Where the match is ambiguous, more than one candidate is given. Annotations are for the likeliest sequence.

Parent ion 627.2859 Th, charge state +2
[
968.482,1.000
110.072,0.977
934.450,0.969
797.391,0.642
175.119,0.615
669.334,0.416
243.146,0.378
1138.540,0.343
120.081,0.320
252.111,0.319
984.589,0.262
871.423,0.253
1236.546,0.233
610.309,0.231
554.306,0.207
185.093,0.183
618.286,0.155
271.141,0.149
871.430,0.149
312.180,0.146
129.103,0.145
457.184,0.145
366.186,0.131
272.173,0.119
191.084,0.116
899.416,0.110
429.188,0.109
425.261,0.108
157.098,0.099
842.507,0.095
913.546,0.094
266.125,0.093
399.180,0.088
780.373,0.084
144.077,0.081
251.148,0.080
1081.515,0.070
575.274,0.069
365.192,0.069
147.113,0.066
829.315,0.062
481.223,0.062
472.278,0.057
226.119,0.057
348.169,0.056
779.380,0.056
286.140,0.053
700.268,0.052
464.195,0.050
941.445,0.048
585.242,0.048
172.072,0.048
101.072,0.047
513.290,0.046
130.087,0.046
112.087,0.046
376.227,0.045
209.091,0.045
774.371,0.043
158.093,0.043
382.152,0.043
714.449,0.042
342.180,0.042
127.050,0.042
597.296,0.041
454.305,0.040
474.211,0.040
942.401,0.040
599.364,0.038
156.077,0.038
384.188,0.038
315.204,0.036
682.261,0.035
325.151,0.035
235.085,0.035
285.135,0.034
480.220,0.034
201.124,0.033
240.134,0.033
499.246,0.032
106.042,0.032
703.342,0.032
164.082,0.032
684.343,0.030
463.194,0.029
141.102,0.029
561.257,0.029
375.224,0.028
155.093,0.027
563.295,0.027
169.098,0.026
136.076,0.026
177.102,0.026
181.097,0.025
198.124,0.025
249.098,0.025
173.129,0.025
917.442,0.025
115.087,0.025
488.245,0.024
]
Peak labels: {"175.12": "y1 +R", "312.18": "y2 +H", "425.26": "y3 +I", "554.31": "y4 +E", "669.33": "y5 +D", "797.39": "y6 +Q", "934.45": "y7 +H", "1081.52": "y8 +F", "1138.54": "y9 +G", "457.18": "b4", "585.24": "b5 +Q", "700.27": "b6 +D", "829.32": "b7 +E", "942.40": "b8 +I", "158.09": "y1-NH3", "779.38": "y6-H2O", "780.37": "y6-NH3", "561.26": "y9-NH3++", "682.26": "b6-H2O", "463.19": "b8-NH3++", "429.19": "a4", "618.29": "prec-H2O++", "266.13": "int(HQ)", "285.14": "int(FH)", "101.07": "immonium Q", "110.07": "immonium H", "112.09": "immonium R-NH3", "120.08": "immonium F"}
Suggested sequence: DGFHQDEIHR
How sure: 0.99
Could also be: none
Calculated monoisotopic mass: 1252.5585 Da | Cleavages seen: 9 of 9 | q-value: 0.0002 | Organism: Streptomyces rimosus | Residues whose order the peaks leave open: none

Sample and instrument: Species sampled: Streptomyces rimosus subsp. rimosus. Sample conditions: material: cells. Proteolytic enzyme: trypsin. Analysis was carried out on Q Exactive HF. Fragments with a clear isotope pattern were recalculated as singly charged ions.